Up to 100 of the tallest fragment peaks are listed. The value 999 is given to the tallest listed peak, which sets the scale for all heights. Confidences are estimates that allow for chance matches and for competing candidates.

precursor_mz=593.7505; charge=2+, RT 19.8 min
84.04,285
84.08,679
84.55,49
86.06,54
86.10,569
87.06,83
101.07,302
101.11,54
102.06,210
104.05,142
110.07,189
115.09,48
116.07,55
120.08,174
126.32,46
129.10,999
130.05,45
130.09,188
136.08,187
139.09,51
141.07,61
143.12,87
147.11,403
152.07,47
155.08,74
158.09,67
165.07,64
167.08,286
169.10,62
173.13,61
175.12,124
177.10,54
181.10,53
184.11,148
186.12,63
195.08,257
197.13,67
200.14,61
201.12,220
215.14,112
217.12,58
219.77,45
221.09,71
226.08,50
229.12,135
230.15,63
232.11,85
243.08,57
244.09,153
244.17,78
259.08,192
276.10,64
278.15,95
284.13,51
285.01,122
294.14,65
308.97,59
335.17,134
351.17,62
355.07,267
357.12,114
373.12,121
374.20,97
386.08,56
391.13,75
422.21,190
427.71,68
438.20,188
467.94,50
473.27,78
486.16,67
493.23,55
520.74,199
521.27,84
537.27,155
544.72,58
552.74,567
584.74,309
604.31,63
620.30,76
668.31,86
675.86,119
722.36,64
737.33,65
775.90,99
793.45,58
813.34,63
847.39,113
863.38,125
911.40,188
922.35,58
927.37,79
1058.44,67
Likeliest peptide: QM[Oxidation]NEM[Oxidation]VSGMK - more likely than not, 70%; QM[Oxidation]NEMVSGM[Oxidation]K - less likely, 30%
Protein: Metallo-beta-lactamase domain protein (ANACAC_01512, B0MD69) | Protein positions: 354-363 | Taxon: Anaerostipes caccae
Interpreted peaks (best match):
| m/z | ion |
|---|---|
| 129.10 | y1-H2O |
| 84.08 | immonium K-NH3 |
| 147.11 | y1 |
| 584.74 | precursor-H2O 2+ |
| 101.07 | a1 |
| 84.04 | immonium E-H2O |
| 102.06 | immonium E |
| 259.08 | b2-NH3 |
| 422.21 | y4 |
| 130.09 | y1-NH3 |
| 911.40 | y8 |
| 104.05 | immonium M |
| 335.17 | y3 |
| 373.12 | b3-NH3 |
| 278.15 | y2 |
| 668.31 | y6 |
| 521.27 | y5 |
| 87.06 | immonium N |
| 391.13 | int M[Oxidation]NE |
| 1058.44 | y9 |
| 276.10 | b2 |
| 604.31 | y6-CH4SO |
| 101.11 | immonium K |

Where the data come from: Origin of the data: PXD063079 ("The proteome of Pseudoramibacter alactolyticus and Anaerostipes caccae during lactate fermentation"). Species in the dataset: Anaerostipes caccae and Pseudoramibacter alactolyticus. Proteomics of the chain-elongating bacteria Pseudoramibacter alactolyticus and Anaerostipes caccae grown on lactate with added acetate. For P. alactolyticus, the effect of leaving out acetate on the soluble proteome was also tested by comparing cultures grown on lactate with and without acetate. Recorded for this sample: material: cells; time: mid-exponential phase. enzyme=trypsin. Fragmentation by HCD; spectra measured on Q Exactive.